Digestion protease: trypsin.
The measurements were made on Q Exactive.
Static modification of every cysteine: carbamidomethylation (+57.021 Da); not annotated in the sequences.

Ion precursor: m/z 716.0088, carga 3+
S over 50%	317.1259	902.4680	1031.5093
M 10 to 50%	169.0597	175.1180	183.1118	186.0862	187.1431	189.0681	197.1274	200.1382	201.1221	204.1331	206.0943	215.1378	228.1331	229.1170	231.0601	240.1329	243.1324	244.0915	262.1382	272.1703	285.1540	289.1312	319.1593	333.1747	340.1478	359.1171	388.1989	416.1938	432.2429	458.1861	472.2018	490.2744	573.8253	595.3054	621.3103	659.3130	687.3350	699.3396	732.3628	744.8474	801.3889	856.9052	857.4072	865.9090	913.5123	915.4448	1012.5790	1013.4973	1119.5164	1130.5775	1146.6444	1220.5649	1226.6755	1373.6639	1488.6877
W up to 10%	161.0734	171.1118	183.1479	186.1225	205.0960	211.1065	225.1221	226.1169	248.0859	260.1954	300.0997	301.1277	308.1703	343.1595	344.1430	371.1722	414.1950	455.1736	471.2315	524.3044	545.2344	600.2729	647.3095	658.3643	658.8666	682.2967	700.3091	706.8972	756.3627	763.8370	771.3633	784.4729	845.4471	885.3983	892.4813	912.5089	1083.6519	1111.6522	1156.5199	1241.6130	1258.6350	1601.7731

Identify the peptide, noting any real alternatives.
MGQVEIDDQVEGLHYVADK
Confidence: 99%

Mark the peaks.
262.1382 is y2 +DK, 333.1747 is y3 +A, 432.2429 is y4 +V, 595.3054 is y5 +Y, 732.3628 is y6 +H, 845.4471 is y7 +L, 902.4680 is y8 +G, 1031.5093 is y9 +E, 1130.5775 is y10 +V, 1258.6350 is y11 +Q, 1373.6639 is y12 +D, 687.3350 is y12^2, 1488.6877 is y13 +D, 744.8474 is y13^2, 1601.7731 is y14 +I, 801.3889 is y14^2, 865.9090 is y15^2 +E, 915.4448 is y16^2 +V, 189.0681 is b2 +MG, 317.1259 is b3 +Q, 416.1938 is b4 +V, 545.2344 is b5 +E, 1013.4973 is y9-18, 1241.6130 is y11-17, 621.3103 is y11-17^2, 856.9052 is y15-18^2, 300.0997 is b3-17, 161.0734 is a2, 289.1312 is a3, 388.1989 is a4, 171.1118 is internal GL, 186.0862 is internal GQ, 200.1382 is internal QV-28, 201.1221 is internal VE-28, 211.1065 is internal VE-18, 215.1378 is internal EI-28, 225.1221 is internal EI-18, 228.1331 is internal QV, 229.1170 is internal VE, 231.0601 is internal DD, 243.1324 is internal EI, 244.0915 is internal DQ, 285.1540 is internal GQV, 301.1277 is internal HY, 308.1703 is internal GLH, 343.1595 is internal DQV, 344.1430 is internal IDD, 359.1171 is internal DDQ, 414.1950 is internal GQVE, 458.1861 is internal DDQV, 471.2315 is internal GLHY, 472.2018 is internal IDDQ, 857.4072 is y15-18^2+i